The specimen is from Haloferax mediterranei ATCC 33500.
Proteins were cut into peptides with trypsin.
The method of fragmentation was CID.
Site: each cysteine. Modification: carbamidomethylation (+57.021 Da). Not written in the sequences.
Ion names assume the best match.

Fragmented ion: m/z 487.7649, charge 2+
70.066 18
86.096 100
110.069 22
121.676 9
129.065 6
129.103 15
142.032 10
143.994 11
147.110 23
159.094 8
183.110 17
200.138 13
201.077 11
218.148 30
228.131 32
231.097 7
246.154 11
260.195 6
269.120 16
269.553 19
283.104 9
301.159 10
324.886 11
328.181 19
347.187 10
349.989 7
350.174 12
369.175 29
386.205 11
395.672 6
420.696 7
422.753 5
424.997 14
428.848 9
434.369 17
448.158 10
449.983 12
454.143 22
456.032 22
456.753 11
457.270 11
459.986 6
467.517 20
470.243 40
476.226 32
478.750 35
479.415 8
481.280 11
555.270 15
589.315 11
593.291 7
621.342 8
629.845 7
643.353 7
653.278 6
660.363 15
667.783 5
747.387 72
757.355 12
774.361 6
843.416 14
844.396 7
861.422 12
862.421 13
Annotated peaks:
86.096 L/I immonium
147.110 y1
200.138 a2
218.148 y2
228.131 b2
347.187 y3
369.175 b4-NH3
386.205 b4
476.226 y4
478.750 precursor-H2O++
481.280 b5-H2O
589.315 y5
660.363 y6
747.387 y7
757.355 b7
843.416 y8-H2O
844.396 y8-NH3
861.422 y8
862.421 y8 isotope
Best match: LNSAIEEAK
Assignment confidence: 99%
Mass error: +7.4 ppm; Matched intensity: 47%; Bonds covered: 8 of 8; From protein: Phosphate ABC transporter periplasmic substrate-binding protein (pstS2, I3R759); Position in protein: 336-344; Species: Haloferax mediterranei; Measured neutral mass: 973.515 Da